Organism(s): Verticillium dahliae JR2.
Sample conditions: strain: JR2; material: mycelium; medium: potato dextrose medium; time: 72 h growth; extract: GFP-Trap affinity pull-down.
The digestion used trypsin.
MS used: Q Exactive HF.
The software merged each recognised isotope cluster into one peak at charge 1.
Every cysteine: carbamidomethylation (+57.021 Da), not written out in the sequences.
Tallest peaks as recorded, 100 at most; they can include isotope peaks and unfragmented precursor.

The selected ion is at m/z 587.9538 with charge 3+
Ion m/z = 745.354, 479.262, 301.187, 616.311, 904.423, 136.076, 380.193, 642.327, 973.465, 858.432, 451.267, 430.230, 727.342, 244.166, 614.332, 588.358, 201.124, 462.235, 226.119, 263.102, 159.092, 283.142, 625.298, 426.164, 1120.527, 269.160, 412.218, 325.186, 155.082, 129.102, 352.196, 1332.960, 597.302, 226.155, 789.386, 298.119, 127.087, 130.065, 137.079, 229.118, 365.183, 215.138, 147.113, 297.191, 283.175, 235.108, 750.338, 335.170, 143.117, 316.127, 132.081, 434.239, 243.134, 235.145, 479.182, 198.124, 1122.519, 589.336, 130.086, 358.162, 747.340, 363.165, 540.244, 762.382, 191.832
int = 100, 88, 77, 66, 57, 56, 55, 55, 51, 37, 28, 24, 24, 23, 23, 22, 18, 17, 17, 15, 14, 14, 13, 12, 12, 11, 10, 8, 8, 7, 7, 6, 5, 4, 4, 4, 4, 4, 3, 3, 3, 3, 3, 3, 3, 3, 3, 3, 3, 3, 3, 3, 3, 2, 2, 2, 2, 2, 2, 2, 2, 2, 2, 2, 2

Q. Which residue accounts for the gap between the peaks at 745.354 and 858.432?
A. The peaks are 113.078 apart, matching leucine or isoleucine (L/I) with residue mass 113.084.

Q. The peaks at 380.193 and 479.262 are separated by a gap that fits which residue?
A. Gap: 99.069 | Match: valine (V) | Residue mass: 99.068

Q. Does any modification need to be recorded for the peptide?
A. No, none.

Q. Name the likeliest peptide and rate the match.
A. {"PGPQVYFDIEWEGPK": 0.99}

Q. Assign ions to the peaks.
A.
m/z 127.087: a2
m/z 129.102: y1-H2O
m/z 130.086: y1-NH3
m/z 136.076: imm. Y
m/z 137.079: imm. Y+i
m/z 147.113: y1
m/z 155.082: b2
m/z 159.092: imm. W
m/z 198.124: int(PQ-CO)
m/z 201.124: int(DI-CO)
m/z 215.138: int(IE-CO)
m/z 226.119: int(PQ)
m/z 226.155: y2-H2O
m/z 229.118: int(DI)
m/z 235.108: int(FD-CO)
m/z 243.134: int(IE)
m/z 244.166: y2
m/z 263.102: int(FD)
m/z 283.142: int(GPQ)
m/z 283.175: y3-H2O
m/z 298.119: int(EW-H2O)
m/z 301.187: y3
m/z 316.127: int(EW)
m/z 325.186: int(PQV)
m/z 352.196: a4
m/z 358.162: int(DIE)
m/z 363.165: b4-NH3
m/z 380.193: b4
m/z 412.218: y4-H2O
m/z 426.164: int(YFD)
m/z 430.230: y4
m/z 451.267: a5
m/z 462.235: b5-NH3
m/z 479.262: b5
m/z 614.332: a6
m/z 616.311: y5
m/z 625.298: b6-NH3
m/z 642.327: b6
m/z 727.342: y6-H2O
m/z 745.354: y6
m/z 789.386: b7
m/z 858.432: y7
m/z 904.423: b8
m/z 973.465: y8
m/z 1120.527: y9

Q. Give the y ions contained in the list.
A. y1, y2, y3, y4, y5, y6, y7, y8 and y9.

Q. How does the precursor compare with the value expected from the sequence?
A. By calculation the m/z is 587.9543, which means an error of -0.8 ppm.